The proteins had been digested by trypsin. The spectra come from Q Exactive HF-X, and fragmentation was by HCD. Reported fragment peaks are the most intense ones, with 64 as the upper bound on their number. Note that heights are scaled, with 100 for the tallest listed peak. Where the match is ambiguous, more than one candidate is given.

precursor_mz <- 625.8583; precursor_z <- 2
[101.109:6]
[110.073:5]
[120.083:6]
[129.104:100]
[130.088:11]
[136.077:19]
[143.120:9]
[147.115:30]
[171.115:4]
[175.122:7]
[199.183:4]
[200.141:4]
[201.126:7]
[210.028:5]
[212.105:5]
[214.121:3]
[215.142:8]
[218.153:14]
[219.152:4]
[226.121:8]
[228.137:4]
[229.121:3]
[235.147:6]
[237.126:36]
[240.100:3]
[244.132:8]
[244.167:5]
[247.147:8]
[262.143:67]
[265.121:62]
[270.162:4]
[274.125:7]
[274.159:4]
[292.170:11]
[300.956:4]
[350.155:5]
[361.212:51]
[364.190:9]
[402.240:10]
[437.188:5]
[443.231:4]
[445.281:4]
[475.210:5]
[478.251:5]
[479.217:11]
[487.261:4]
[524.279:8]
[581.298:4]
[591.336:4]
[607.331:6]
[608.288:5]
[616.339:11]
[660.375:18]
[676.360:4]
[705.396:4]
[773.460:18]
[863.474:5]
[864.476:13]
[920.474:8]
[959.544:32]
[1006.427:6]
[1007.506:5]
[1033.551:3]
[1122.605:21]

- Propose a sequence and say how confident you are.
  KYWLSQNIAK - firm, 99%

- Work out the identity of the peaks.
  y1-18 129.104
y8 959.544
y1 147.115
y9 1122.605
imm Y 136.077
y6 660.375
y7 773.460
y2 218.153
y1-17 130.088
b2 292.170
b7 920.474
y2-17 201.126
a1 101.109
b3 478.251
b4 591.336
y2-18 200.141
b2-18 274.159
internal LSQN 443.231
y4 445.281
b8 1033.551

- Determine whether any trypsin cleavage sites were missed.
  1 missed, following K1.